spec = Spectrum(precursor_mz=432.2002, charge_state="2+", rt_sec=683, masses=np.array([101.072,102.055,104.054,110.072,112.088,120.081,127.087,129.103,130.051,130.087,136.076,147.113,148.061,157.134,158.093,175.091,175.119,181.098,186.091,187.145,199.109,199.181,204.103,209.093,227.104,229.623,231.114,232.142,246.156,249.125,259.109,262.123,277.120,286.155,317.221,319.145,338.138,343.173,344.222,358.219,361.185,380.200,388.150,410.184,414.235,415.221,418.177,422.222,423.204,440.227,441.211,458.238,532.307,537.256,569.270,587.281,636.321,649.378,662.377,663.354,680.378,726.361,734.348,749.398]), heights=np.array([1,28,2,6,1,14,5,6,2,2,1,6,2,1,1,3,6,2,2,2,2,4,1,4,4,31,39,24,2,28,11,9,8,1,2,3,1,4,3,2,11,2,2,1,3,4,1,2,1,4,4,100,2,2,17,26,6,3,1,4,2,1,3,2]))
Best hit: EFEPEGR (prob. 99%)
Modified residues: none
Intensity explained: 69%
Protein match: Hydrogenase maturation factor HypA 1 (hypA1, Q729M2)
Residues: 79-85
Organism: Nitratidesulfovibrio vulgaris
Precursor neutral mass: 862.386 Da
Stretches of unproven order: none
Fragment ions:
102.055 → a1
112.088 → imm. R-17
120.081 → imm. F
158.093 → y1-17
175.119 → y1
199.109 → int EP-28
209.093 → int EP-18
227.104 → int EP
229.623 → y4(2+)
232.142 → y2
249.125 → a2
259.109 → b2-18
277.120 → b2
343.173 → y3-18
361.185 → y3
388.150 → b3-18
440.227 → y4-18
441.211 → y4-17
458.238 → y4
569.270 → y5-18
587.281 → y5
734.348 → y6

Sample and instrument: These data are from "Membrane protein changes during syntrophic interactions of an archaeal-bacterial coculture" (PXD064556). Species in the dataset: Nitratidesulfovibrio vulgaris str. Hildenborough and Methanococcus maripaludis S2. Sample conditions: material: whole cells; medium: CCMA medium, anaerobic, 37 °C; time: stationary phase. The enzyme used for digestion was trypsin. These are HCD spectra acquired on Orbitrap Exploris 480.